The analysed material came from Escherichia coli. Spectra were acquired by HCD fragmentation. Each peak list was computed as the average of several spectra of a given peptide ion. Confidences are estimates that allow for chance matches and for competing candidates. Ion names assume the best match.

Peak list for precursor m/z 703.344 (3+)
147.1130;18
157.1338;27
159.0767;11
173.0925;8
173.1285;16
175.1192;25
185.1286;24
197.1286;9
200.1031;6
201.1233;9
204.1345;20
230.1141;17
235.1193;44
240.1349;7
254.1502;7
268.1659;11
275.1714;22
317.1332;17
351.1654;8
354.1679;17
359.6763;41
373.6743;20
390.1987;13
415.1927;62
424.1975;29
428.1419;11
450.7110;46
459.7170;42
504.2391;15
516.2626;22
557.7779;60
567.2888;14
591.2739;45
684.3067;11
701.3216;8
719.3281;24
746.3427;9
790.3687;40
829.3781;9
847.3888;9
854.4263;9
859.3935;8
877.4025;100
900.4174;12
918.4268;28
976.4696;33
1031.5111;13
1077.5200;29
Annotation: 877.4025 (y_9), 415.1927 (b_7-18(2+)), 557.7779 (b_10-18(2+)), 450.7110 (b_8-18(2+)), 591.2739 (y_6), 235.1193 (b_2), 459.7170 (b_8(2+)), 790.3687 (y_8), 976.4696 (y_10), 424.1975 (b_7(2+)), 1077.5200 (y_11), 918.4268 (b_8), 157.1338 (internal-AL-28), 719.3281 (y_7), 185.1286 (internal-AL), 275.1714 (y_3), 516.2626 (b_9(2+)), 373.6743 (b_6(2+)), 204.1345 (y_2), 147.1130 (y_1), 354.1679 (b_3-18), 317.1332 (b_5(2+)), 173.1285 (internal-TV-28), 504.2391 (y_5), 1031.5111 (b_9), 390.1987 (y_4), 900.4174 (b_8-18), 159.0767 (internal-SA), 746.3427 (b_6), 847.3888 (b_7), 201.1233 (internal-TV), 829.3781 (b_7-18), 854.4263 (b_8-64), 173.0925 (internal-TA), 351.1654 (y_7-18(2+)), 859.3935 (y_9-18), 701.3216 (y_7-18), 200.1031 (internal-AQ)
Ranked matches:
* HPHM[Oxidation]NITALTVSAQSNDAGK 99%
Modifications: oxidation on M4 | Elemental formula: C87H142N28O31S | Bond coverage: 16 of 19 | Species: Escherichia coli | Stretches of unproven order: H1-P2, H3-N5